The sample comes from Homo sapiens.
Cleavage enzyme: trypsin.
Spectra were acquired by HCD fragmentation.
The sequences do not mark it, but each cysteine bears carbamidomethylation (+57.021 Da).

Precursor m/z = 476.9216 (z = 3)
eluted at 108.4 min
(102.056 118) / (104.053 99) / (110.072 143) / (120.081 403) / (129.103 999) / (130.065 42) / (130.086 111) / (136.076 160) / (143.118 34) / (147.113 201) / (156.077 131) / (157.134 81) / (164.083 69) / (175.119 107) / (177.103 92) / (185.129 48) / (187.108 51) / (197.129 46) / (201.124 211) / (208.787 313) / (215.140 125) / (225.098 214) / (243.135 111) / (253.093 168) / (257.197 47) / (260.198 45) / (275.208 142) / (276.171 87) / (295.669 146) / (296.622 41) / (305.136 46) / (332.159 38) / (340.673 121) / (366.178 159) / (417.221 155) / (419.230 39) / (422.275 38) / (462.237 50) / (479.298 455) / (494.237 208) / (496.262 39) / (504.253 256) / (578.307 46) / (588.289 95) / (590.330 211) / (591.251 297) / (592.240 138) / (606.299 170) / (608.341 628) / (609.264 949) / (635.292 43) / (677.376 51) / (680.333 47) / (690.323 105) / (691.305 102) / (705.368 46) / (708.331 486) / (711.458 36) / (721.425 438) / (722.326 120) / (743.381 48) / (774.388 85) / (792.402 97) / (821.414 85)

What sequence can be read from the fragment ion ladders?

Neutral mass 1427.743 Da (precursor m/z 476.9216, 3+).

y fragments, read from the C-terminus, starting with one water and one proton (19.018):
y1 147.113: +128.095 = K
y2 275.208: +128.095 = K
y3 422.275: +147.067 = F
y4 479.298: +57.023 = G
y5 608.341: +129.043 = E
y6 721.425: +113.084 = L/I
Going from the last y ion to the whole peptide (MH+): 707.33 = a gap of unknown composition

From a start of one proton (1.007), the b ions read from the N-terminal end:
b2 253.093: +252.086 = a mass that would fit D + H
b3 366.178: +113.085 = L/I
b4 494.237: +128.059 = Q
b5 609.264: +115.027 = D
b6 708.331: +99.067 = V
b7 821.414: +113.083 = L/I

Together the steps give (252.086 Da)LQDVLEGFKK, with each open stretch written as its mass. Any L could be I.

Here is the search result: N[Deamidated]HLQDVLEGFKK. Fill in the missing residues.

252.086 = N[Deamidated]H (calculated 252.086)
The whole peptide comes to 1427.741 Da, against 1427.743 measured.

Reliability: 99%
Marked peaks:
y1 +K 147.113
y2 +K 275.208
y3 +F 422.275
y4 +G 479.298
y5 +E 608.341
y6 +L 721.425
b2 +N[Deamidated]H 253.093
b3 +L 366.178
b4 +Q 494.237
b5 +D 609.264
b5^2 305.136
b6 +V 708.331
b7 +L 821.414
y1-H2O 129.103
y1-NH3 130.086
y2-H2O 257.197
y5-H2O 590.330
y5-H2O^2 295.669
b5-H2O 591.251
b5-NH3 592.240
b5-NH3^2 296.622
b6-H2O 690.323
b6-NH3 691.305
a2 225.098
a6 680.333
internal LE-CO 215.140
internal LE 243.135
internal FK 276.171
internal EGFK 462.237
E immonium 102.056
H immonium 110.072
F immonium 120.081